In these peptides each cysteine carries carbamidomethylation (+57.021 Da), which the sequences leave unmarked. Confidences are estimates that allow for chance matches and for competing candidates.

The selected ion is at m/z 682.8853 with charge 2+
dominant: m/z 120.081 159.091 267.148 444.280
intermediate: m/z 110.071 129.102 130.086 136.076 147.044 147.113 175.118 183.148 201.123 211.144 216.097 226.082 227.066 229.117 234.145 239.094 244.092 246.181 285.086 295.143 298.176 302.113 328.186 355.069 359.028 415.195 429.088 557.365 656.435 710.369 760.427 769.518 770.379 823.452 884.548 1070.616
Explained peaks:
* 147.113 = y1+ +K
* 234.145 = y2+ +S
* 444.280 = y4+ +PL
* 557.365 = y5+ +L
* 656.435 = y6+ +V
* 769.518 = y7+ +I
* 884.548 = y8+ +D
* 1070.616 = y9+ +W
* 295.143 = b2+ +FF
* 129.102 = y1-H2O+
* 130.086 = y1-NH3+
* 267.148 = a2+
* 183.148 = int. LP-CO
* 201.123 = int. LS
* 211.144 = int. LP
* 229.117 = int. DI
* 298.176 = int. PLS
* 302.113 = int. WD
* 328.186 = int. DIV
* 415.195 = int. WDI
* 120.081 = Imm-F
* 159.091 = Imm-W
Top hit: FFWDIVLPLSK
Match confidence: 0.99
Modified residues: none
Calculated monoisotopic mass: 1363.7540 Da
Explained intensity: 71%
Cleavages seen: 8 of 10
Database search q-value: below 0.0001
Observed mass: 1363.756 Da

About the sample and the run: Protein cleavage by trypsin. Instrument and fragmentation method: Q Exactive, HCD.